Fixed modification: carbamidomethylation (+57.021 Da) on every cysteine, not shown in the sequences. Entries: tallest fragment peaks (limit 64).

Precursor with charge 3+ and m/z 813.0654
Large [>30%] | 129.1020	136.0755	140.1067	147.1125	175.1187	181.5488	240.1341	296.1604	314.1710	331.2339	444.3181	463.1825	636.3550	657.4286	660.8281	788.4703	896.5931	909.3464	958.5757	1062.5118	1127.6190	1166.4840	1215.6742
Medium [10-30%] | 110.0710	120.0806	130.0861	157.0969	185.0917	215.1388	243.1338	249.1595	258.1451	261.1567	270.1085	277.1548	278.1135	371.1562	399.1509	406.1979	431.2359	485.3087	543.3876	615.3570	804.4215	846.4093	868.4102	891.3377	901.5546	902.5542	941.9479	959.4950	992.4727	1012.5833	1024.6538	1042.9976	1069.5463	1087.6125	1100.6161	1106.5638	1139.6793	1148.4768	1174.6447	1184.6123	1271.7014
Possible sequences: {"EKPSYDTETDPSEGLMNVLK(prop)K": "90%"}
Mods: propionylation on K20; Calculated mass: 2436.1730 Da; Precursor error: +0.6 ppm; Intensity explained: 38%; Bond coverage: 12 of 20; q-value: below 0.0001; Order not fixed by the main ion series: E1-K2, P3-D10
Peak annotations: 129.1020 (y1-H2O), 130.0861 (y1-NH3), 136.0755 (immonium Y), 147.1125 (y1), 240.1341 (b2-H2O), 258.1451 (b2), 331.2339 (y2), 371.1562 (PSEG internal), 444.3181 (y3), 463.1825 (PSYD internal), 543.3876 (y4), 636.3550 (y11 2+), 657.4286 (y5), 788.4703 (y6), 901.5546 (y7), 902.5542 (y7 isotope), 958.5757 (y8), 1087.6125 (y9), 1148.4768 (b10-H2O), 1166.4840 (b10), 1174.6447 (y10), 1271.7014 (y11)

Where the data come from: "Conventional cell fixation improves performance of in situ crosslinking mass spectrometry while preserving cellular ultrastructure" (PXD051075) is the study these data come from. The study covers Escherichia coli and Homo sapiens. Live, formaldehyde-fixed or fixed+permeabilized A549 cells labeled with 1 mM NHS ester for 30 min, Tris-quenched, formaldehyde reversed by boiling, SP3 cleanup, trypsin digest, C18 ZipTip; nanoLC C18 50 cm, Orbitrap Eclipse DDA stepped HCD. Conditions of this sample: strain: A549; material: cells; treatment: 4% formaldehyde fixation; dose: 1 mM labeling reagent; time: 30 min labeling; medium: Ham's F-12K with 10% FBS. Digestion of the proteins employed trypsin. The spectra come from Orbitrap Eclipse, and fragmentation was by HCD.